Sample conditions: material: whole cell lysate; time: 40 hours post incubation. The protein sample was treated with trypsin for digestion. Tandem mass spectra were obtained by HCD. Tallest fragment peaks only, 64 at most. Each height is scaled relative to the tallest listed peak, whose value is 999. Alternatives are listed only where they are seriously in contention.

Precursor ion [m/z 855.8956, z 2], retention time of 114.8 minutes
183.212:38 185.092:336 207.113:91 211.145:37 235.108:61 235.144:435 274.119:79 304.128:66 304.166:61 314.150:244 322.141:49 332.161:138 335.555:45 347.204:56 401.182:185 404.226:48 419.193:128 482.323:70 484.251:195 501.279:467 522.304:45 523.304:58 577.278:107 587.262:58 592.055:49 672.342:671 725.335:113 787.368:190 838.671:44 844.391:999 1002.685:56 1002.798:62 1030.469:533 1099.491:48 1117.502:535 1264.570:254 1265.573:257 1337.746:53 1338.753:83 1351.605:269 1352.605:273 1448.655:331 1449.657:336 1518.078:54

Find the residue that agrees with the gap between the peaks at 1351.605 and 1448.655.
The gap comes to 97.050. The residue that fits is proline (P), residue mass 97.053.

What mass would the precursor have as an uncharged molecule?
By the relation M = (m/z − 1.00728) × 2, M is 1709.777 Da.

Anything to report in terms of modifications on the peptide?
Modifications to report: none.

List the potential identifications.
1. YVPSFSWGDGNPGTAR	high

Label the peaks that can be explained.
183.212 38 unassigned
185.092 336 int. PS
207.113 91 int. SF-CO
211.145 37 unassigned
235.108 61 int. SF
235.144 435 a2
274.119 79 int. SW
304.128 66 int. SFS-H2O
304.166 61 unassigned
314.150 244 int. PSF-H2O
322.141 49 int. SFS
332.161 138 int. PSF
335.555 45 unassigned
347.204 56 y3
401.182 185 unassigned
404.226 48 y4
419.193 128 int. PSFS
482.323 70 unassigned
484.251 195 y5-NH3
501.279 467 y5
522.304 45 unassigned
523.304 58 unassigned
577.278 107 unassigned
587.262 58 unassigned
592.055 49 unassigned
672.342 671 y7
725.335 113 unassigned
787.368 190 y8
838.671 44 unassigned
844.391 999 y9
1002.685 56 unassigned
1002.798 62 unassigned
1030.469 533 y10
1099.491 48 y11-H2O
1117.502 535 y11
1264.570 254 y12
1265.573 257 y12 isotope
1337.746 53 unassigned
1338.753 83 unassigned
1351.605 269 y13
1352.605 273 y13 isotope
1448.655 331 y14
1449.657 336 y14 isotope
1518.078 54 unassigned

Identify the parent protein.
Transferase (CT1566, Q8KC60), residues 359 to 374.

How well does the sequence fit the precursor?
We calculate m/z 855.8972, so the error is -1.8 ppm.

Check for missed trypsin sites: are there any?
No.

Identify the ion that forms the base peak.
The ion observed at m/z 844.391 is y9. It represents the last 9 residues (GDGNPGTAR), charge 1+.